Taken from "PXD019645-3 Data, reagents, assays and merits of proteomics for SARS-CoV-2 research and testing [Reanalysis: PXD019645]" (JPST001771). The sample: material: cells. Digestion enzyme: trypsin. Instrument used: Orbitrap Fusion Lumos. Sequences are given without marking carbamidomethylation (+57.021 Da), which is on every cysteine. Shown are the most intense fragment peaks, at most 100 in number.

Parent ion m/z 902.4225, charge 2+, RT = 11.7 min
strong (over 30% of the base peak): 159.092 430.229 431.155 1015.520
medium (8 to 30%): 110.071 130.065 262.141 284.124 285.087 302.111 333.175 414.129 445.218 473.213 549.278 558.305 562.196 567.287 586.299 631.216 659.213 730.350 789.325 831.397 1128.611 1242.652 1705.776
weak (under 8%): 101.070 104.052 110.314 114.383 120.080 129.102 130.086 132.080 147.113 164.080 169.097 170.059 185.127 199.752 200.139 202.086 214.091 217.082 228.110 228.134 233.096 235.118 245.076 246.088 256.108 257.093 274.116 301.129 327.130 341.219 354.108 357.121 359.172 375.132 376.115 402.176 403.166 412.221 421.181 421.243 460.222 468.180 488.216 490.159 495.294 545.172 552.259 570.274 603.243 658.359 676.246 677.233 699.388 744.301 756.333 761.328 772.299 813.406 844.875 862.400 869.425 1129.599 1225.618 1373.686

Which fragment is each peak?
y1 +K 147.113 | y2 +D 262.141 | y3 +A 333.175 | y4 +P 430.229 | y5 +H 567.287 | y6 +Y 730.350 | y7 +T 831.397 | y9 +LA 1015.520 | y10 +I 1128.611 | y11 +N 1242.652 | y12 +M 1373.686 | b2 +WD 302.111 | b3 +E 431.155 | b4 +M 562.196 | b6 +NI 789.325 | y1-H2O 129.102 | y1-NH3 130.086 | y4-H2O 412.221 | y5-H2O 549.278 | y11-NH3 1225.618 | b5-NH3 659.213 | b6-NH3 772.299 | a2 274.116 | a6 761.328 | int PA 169.097 | int LA 185.127 | int NI-CO 200.139 | int DE-CO 217.082 | int NI 228.134 | int HP 235.118 | int DE 245.076 | int MN 246.088 | int PAD 284.124 | int YH 301.129 | int NIL 341.219 | int EMN-H2O 357.121 | int MNI 359.172 | int EMN 375.132 | int DEM 376.115 | int TYH 402.176 | int HPAD 421.181 | int ATYH 473.213 | int EMNI 488.216 | int DEMN 490.159 | Imm-M 104.052 | Imm-H 110.071 | Imm-W 159.092

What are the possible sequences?
WDEMNILATYHPADK (confidence 0.99)

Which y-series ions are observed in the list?
y1, y2, y3, y4, y5, y6, y7, y9, y10, y11 and y12.

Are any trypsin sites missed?
None were missed.

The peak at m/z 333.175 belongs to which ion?
The ion y3 accounts for m/z 333.175: the last 3 residues (ADK), charge 1+.

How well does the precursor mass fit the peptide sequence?
m/z (calc) = 902.4222; error = +0.4 ppm.